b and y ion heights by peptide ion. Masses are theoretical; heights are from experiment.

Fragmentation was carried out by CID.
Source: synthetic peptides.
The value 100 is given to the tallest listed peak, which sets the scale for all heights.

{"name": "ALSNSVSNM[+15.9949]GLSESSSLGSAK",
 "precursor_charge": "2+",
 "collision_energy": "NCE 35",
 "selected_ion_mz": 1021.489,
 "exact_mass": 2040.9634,
 "moz": [305.182, 362.203, 386.203, 473.235, 475.287, 533.275, 562.320, 572.304, 635.303, 649.352, 659.336, 692.325, 735.841, 736.384, 773.379, 785.375, 828.891, 865.426, 885.912, 920.414, 929.428, 952.458, 977.436, 985.970, 1065.542, 1090.520, 1122.564, 1177.552, 1269.599, 1306.594, 1383.642, 1393.626, 1470.674, 1480.658, 1567.690, 1569.742, 1656.775, 1680.775, 1737.796, 1770.817, 1824.828, 1857.849, 1895.865, 1970.933],
 "I": [1, 10, 1, 2, 5, 1, 10, 6, 1, 12, 2, 1, 2, 35, 2, 2, 4, 21, 13, 22, 24, 73, 3, 3, 9, 14, 52, 5, 23, 10, 28, 4, 100, 4, 2, 14, 10, 8, 3, 1, 3, 1, 3, 1],
 "annotation": ["y3", "y4", "b4", "b5", "y5", "y11^2", "y6", "b6", "y13^2", "y7", "b7", "y14^2", "y15^2", "y8", "b8", "y16^2", "y17^2", "y9", "y18^2", "b9", "y19^2", "y10", "b10", "y20^2", "y11", "b11", "y12", "b12", "y13", "b13", "y14", "b14", "y15", "b15", "b16", "y16", "y17", "b17", "b18", "y18", "b19", "y19", "b20", "y20"]}

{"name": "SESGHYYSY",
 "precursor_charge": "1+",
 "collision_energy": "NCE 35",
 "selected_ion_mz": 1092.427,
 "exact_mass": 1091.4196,
 "moz": [304.114, 361.135, 432.177, 498.194, 595.240, 661.258, 732.299, 789.320, 824.321, 876.352, 911.353, 1005.395],
 "I": [1, 1, 1, 22, 1, 79, 9, 7, 100, 31, 52, 1],
 "annotation": ["b3", "b4", "y3", "b5", "y4", "b6", "y5", "y6", "b7", "y7", "b8", "y8"]}

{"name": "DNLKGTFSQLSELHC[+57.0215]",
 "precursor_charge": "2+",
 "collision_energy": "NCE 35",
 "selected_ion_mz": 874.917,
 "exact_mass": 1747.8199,
 "moz": [316.107, 343.161, 429.191, 432.217, 471.256, 487.224, 496.246, 528.278, 552.788, 558.234, 596.304, 611.282, 629.325, 645.266, 660.825, 703.840, 717.367, 758.350, 760.382, 776.394, 785.897, 817.404, 863.426, 886.409, 973.441, 991.484, 1104.568, 1120.509, 1191.600, 1221.557, 1278.578, 1320.643, 1406.673, 1433.727, 1519.757, 1570.786, 1633.800],
 "I": [15, 6, 13, 1, 2, 1, 1, 4, 2, 6, 1, 4, 6, 25, 2, 36, 2, 22, 22, 15, 32, 58, 3, 3, 37, 6, 11, 28, 4, 16, 100, 12, 10, 23, 1, 2, 1],
 "annotation": ["y2", "b3", "y3", "b8^2", "b4", "y8^2", "b9^2", "b5", "b10^2", "y4", "b11^2", "y10^2", "b6", "y5", "b12^2", "y12^2", "b13^2", "y6", "y13^2", "b7", "b14^2", "y14^2", "b8", "y7", "y8", "b9", "b10", "y9", "b11", "y10", "y11", "b12", "y12", "b13", "y13", "b14", "y14"]}

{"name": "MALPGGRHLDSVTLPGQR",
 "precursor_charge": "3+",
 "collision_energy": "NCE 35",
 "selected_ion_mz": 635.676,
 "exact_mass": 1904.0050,
 "moz": [203.085, 229.130, 303.178, 316.169, 336.195, 342.187, 360.199, 385.730, 410.716, 413.222, 429.246, 457.252, 467.258, 470.243, 524.771, 527.265, 543.301, 568.287, 570.336, 611.831, 617.822, 668.346, 671.383, 683.366, 689.881, 718.392, 724.888, 746.903, 770.452, 773.414, 820.425, 857.484, 865.954, 933.509, 972.511, 1048.536, 1085.595, 1135.568, 1222.654, 1234.636, 1378.755, 1448.768],
 "I": [15, 2, 1, 34, 2, 1, 2, 2, 4, 2, 2, 71, 20, 3, 37, 5, 7, 100, 19, 8, 95, 28, 49, 7, 5, 9, 42, 41, 9, 3, 5, 20, 4, 4, 8, 1, 1, 1, 1, 1, 1, 1],
 "annotation": ["b2", "y4^2", "y2", "b3", "y6^2", "b7^2", "y3", "y7^2", "b8^2", "b4", "y8^2", "y4", "b9^2", "b5", "b10^2", "b6", "y10^2", "b11^2", "y5", "y11^2", "b12^2", "b13^2", "y6", "b7", "y12^2", "y13^2", "b14^2", "y14^2", "y7", "b15^2", "b8", "y8", "b17^2", "b9", "y9", "b10", "y10", "b11", "y11", "b12", "y12", "b14"]}

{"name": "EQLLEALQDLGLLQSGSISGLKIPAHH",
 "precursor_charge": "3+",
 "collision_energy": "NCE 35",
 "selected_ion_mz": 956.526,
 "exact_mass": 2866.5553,
 "moz": [293.136, 364.173, 371.193, 408.248, 461.226, 480.275, 484.277, 536.817, 574.310, 580.333, 608.844, 613.319, 652.359, 684.356, 702.405, 716.389, 772.931, 797.440, 815.489, 872.510, 925.499, 959.542, 1040.526, 1072.626, 1147.634, 1153.610, 1159.658, 1204.176, 1210.631, 1216.680, 1252.702, 1288.221, 1303.712, 1323.715, 1369.764, 1431.770, 1436.800, 1544.854, 1564.858, 1651.890, 1708.912, 1714.960, 1909.028],
 "I": [5, 4, 30, 3, 79, 22, 27, 10, 34, 13, 20, 35, 76, 56, 29, 100, 71, 86, 16, 40, 67, 13, 35, 14, 9, 60, 22, 15, 23, 16, 11, 19, 17, 24, 13, 7, 20, 4, 6, 5, 1, 3, 1],
 "annotation": ["y2", "y3", "b3", "y7^2", "y4", "y9^2", "b4", "y10^2", "y5", "y11^2", "y12^2", "b5", "y13^2", "b6", "y6", "y14^2", "y15^2", "b7", "y7", "y8", "b8", "y9", "b9", "y10", "b22^2", "b10", "y11", "b23^2", "b11", "y12", "b24^2", "b25^2", "y13", "b12", "y26^2", "y14", "b13", "y15", "b14", "b15", "b16", "y17", "b18"]}

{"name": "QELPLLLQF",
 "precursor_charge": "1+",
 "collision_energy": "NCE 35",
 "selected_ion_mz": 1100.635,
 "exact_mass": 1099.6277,
 "moz": [371.193, 407.229, 468.245, 520.313, 581.329, 633.397, 694.413, 730.450, 807.497, 843.534, 935.556, 972.576],
 "I": [2, 2, 2, 4, 5, 3, 20, 42, 32, 14, 100, 3],
 "annotation": ["b3", "y3", "b4", "y4", "b5", "y5", "b6", "y6", "b7", "y7", "b8", "y8"]}